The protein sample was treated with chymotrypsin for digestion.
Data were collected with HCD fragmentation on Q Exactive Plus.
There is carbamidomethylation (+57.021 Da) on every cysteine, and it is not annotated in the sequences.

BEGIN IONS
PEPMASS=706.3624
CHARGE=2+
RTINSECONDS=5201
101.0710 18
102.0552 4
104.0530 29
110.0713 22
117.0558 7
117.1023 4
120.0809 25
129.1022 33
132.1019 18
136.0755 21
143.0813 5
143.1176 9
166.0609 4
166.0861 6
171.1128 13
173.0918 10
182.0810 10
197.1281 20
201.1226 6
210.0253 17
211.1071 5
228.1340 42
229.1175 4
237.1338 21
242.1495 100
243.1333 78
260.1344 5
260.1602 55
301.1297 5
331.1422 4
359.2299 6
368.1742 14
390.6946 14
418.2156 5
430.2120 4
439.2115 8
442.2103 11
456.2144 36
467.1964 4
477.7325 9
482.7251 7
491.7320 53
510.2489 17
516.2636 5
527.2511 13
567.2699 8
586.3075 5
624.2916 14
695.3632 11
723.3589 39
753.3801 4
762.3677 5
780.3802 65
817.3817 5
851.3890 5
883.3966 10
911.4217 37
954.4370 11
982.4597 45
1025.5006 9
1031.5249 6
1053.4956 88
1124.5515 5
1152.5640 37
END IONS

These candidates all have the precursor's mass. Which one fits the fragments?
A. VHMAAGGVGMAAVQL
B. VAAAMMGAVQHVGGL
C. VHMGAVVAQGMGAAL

A: VHMAAGGVGMAAVQL.

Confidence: 0.99
Fragment ions: 132.1019 (y1+) | 260.1602 (y2+) | 359.2299 (y3+) | 237.1338 (b2+) | 368.1742 (b3+) | 439.2115 (b4+) | 510.2489 (b5+) | 567.2699 (b6+) | 624.2916 (b7+) | 723.3589 (b8+) | 780.3802 (b9+) | 390.6946 (b9++) | 911.4217 (b10+) | 456.2144 (b10++) | 982.4597 (b11+) | 491.7320 (b11++) | 1053.4956 (b12+) | 527.2511 (b12++) | 1152.5640 (b13+) | 242.1495 (y2-H2O+) | 243.1333 (y2-NH3+) | 762.3677 (b9-H2O+) | 482.7251 (b11-H2O++) | 695.3632 (a8+) | 1025.5006 (a12+) | 143.0813 (int. AA) | 143.1176 (int. AV-CO) | 171.1128 (int. AV) | 228.1340 (int. VQ) | 331.1422 (int. MAAG) | 101.0710 (immonium Q) | 104.0530 (immonium M) | 110.0713 (immonium H)